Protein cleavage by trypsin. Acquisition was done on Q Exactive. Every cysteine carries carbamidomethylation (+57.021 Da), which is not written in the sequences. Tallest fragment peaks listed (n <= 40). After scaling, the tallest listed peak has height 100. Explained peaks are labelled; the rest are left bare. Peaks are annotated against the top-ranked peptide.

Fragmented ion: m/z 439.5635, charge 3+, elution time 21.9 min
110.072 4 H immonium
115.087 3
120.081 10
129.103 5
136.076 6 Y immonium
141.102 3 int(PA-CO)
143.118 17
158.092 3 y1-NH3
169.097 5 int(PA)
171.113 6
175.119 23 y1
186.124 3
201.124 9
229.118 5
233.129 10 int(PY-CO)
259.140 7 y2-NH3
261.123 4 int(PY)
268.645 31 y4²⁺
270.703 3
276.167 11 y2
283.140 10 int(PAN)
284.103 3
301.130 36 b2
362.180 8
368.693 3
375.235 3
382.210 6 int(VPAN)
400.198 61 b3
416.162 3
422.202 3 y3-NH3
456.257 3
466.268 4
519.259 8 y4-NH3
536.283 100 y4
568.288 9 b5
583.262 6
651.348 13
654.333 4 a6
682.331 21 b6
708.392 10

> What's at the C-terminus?
R = arginine.

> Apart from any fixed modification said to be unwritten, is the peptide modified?
The answer is no.

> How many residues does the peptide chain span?
A total of 11 residues.

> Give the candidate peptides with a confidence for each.
  YHVPANVPYTR (99%)

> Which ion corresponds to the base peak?
m/z 536.283, ion y4, the last 4 residues (PYTR), charge 1+.

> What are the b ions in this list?
b2, b3, b5 and b6.